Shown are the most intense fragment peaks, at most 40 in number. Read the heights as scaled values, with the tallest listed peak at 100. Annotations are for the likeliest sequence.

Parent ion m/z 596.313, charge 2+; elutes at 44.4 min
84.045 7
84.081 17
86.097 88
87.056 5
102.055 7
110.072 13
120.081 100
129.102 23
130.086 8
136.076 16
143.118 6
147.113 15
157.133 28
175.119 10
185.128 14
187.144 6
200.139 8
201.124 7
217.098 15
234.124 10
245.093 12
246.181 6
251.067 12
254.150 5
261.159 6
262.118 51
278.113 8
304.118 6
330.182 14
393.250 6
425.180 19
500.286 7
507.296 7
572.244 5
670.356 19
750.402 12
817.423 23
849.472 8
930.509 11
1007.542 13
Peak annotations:
147.11 y1 +K
246.18 y2 +V
393.25 y3 +F
507.30 y4 +N
254.15 y4^2+
670.36 y5 +Y
817.42 y6 +F
930.51 y7 +I
262.12 b2 +FN
129.10 y1-H2O
130.09 y1-NH3
245.09 b2-NH3
234.12 a2
261.16 int(IF)
278.11 int(YN)
425.18 int(FYN)
84.08 K-NH3 immonium
86.10 L/I immonium
87.06 N immonium
120.08 F immonium
136.08 Y immonium
Top hit: FNIFYNFVK
How sure: near certain, 99%
Modified residues: none
Elemental formula: C61H82N12O13
Monoisotopic mass: 1190.6124 Da
Matched intensity: 70%
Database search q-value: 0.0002
Measured neutral mass: 1190.611 Da

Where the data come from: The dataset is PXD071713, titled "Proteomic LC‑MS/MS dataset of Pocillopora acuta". This sample is of Pocillopora acuta origin. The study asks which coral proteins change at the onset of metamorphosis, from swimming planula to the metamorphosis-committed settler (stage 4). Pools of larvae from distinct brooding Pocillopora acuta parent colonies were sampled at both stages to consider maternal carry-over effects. Sample details: material: whole larvae (pool of 10); time: planula larva. Cleavage enzyme: trypsin. Acquisition details: instrument Q Exactive HF, fragmentation HCD.